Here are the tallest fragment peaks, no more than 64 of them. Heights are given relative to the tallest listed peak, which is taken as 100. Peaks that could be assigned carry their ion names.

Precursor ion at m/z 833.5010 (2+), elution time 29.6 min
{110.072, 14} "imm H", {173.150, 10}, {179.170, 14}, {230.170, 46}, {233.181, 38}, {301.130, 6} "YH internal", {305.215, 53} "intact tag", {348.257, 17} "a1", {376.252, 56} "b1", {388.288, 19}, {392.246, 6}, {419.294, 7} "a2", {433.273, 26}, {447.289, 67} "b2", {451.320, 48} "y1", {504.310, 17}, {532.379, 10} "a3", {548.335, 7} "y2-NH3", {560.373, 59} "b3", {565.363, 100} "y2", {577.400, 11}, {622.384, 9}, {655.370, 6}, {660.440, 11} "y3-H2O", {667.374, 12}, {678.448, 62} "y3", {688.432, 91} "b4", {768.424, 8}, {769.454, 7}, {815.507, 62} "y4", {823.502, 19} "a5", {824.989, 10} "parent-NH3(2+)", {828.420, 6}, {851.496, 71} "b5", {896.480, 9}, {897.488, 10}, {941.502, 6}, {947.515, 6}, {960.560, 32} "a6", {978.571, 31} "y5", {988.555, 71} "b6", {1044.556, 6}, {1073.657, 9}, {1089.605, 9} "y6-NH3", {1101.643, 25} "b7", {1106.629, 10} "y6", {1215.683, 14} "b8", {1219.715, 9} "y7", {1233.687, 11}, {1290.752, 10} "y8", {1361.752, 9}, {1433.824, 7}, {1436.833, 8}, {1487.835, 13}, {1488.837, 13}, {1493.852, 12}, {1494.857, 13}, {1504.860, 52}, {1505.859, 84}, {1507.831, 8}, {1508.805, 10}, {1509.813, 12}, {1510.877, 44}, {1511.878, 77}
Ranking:
- [+304.2071]-AALQYHINK[+304.2071] - 99%
Theoretical neutral mass: 1664.9859 Da; Precursor error: +0.9 ppm; Share of listed intensity explained: 60%; Bonds covered: 8 of 8; Cleavage: one end was not made by the enzyme; Order taken from the database: none

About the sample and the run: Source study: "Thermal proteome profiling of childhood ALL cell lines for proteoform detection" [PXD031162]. Source species: Homo sapiens. Thermal proteome profiling of 20 childhood B cell precursor acute lymphoblastic leukemia cell lines was used to detect functional proteoform groups from peptide melting curves and to link proteoform thermal stability to drug sensitivity. Each TMTpro 16-plex set combines eight heating temperatures (41–63 °C) of two cell lines and was deeply fractionated by HiRIEF before LC-MS/MS. Conditions of this sample: material: cells; health: childhood B cell precursor acute lymphoblastic leukemia; extract: soluble protein after heat treatment; fraction: 56. The proteins were cleaved with trypsin. Instrument: Q Exactive HF, HCD.